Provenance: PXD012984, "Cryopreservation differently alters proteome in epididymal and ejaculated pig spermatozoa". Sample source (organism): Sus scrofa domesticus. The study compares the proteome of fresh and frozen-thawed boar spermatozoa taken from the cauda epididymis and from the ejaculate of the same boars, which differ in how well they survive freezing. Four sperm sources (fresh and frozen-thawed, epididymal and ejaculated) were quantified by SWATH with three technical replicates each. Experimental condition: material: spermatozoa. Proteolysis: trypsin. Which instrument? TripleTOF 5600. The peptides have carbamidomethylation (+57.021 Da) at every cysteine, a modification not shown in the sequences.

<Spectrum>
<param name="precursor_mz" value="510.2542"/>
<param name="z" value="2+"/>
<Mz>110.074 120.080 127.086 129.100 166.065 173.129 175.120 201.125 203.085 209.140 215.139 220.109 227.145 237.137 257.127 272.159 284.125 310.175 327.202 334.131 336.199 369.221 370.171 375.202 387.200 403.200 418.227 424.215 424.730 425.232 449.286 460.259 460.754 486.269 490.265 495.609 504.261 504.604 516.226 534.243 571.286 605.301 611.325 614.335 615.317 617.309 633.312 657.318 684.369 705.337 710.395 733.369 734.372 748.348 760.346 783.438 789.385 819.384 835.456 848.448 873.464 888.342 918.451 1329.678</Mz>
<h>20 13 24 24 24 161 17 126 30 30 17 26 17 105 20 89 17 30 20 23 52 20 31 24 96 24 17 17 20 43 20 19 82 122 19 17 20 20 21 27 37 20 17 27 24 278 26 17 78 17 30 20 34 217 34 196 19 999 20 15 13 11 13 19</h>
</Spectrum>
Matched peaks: 175.120 y1, 387.200 y3, 486.269 y4, 617.309 y5, 748.348 y6, 819.384 y7, 918.451 y8, 201.125 b2, 272.159 b3, 403.200 b4, 534.243 b5, 633.312 b6, 370.171 y3-NH3, 516.226 b5-H2O, 173.129 a2, 203.085 AM internal
Ranking:
1. TVAMMVPDR (99%)
Error: -0.1 ppm
Share of listed intensity explained: 61%
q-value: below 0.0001
Neutral mass: 1018.494 Da
Stretches of unproven order: P7-D8